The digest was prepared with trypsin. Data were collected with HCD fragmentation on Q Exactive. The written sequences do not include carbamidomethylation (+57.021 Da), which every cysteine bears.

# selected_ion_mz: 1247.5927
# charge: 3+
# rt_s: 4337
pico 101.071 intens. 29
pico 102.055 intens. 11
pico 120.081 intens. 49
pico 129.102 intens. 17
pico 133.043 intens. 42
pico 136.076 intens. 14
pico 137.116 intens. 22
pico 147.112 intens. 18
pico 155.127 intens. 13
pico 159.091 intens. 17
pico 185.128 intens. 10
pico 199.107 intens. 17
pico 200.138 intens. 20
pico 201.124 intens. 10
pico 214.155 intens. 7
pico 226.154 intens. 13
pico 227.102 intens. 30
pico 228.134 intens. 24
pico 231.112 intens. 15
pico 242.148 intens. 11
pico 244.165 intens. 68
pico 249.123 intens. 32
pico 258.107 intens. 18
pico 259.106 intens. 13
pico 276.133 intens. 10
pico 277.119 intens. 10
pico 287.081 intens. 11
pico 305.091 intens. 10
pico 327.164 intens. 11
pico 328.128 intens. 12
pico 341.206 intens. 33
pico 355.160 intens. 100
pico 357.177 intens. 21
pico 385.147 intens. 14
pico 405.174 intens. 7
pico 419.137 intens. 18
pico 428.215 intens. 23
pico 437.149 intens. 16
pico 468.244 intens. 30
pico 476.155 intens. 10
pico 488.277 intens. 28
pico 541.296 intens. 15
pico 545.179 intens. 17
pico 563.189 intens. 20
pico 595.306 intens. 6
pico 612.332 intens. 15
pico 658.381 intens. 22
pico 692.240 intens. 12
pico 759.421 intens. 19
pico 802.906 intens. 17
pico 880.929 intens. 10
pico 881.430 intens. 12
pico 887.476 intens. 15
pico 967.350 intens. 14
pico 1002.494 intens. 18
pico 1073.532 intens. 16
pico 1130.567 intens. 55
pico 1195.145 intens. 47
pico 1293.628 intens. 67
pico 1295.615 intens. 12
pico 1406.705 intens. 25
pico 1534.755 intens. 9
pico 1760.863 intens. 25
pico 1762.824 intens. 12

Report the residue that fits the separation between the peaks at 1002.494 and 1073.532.
Gap of 71.038 observed, consistent with residue mass 71.037 for alanine (A).

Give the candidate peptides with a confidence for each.
EFCGSFQEFVEK(+8)ENLQPEQIYGADQTGLFWK(+8) 99%

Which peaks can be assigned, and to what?
Imm-Q 101.07, a1 102.06, Imm-F 120.08, Imm-C(cam) 133.04, Imm-Y 136.08, y1-H2O 137.12, y1 155.13, Imm-W 159.09, int PE-CO 199.11, int NL-CO 200.14, int LQ-CO 214.16, int PE 227.10, int NL 228.13, int LQ 242.15, a2 249.12, int QE 258.11, b2-H2O 259.11, int FQ 276.13, b2 277.12, int CGS-H2O 287.08, int CGS 305.09, y2 341.21, int QPE 355.16, int ENL 357.18, int FQE 405.17, b3-H2O 419.14, b3 437.15, int LQPE 468.24, b4-H2O 476.16, y3 488.28, b5-H2O 563.19, y5 658.38, y6 759.42, y15²⁺ 880.93, y15²⁺ 13C 881.43, y7 887.48, b8-H2O 967.35, y8 1002.49, y9 1073.53, y10 1130.57, y11 1293.63, y12 1406.71, y13 1534.76, y15 1760.86

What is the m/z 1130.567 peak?
m/z 1130.567 represents y10, namely the last 10 residues (GADQTGLFWK), charge 1+.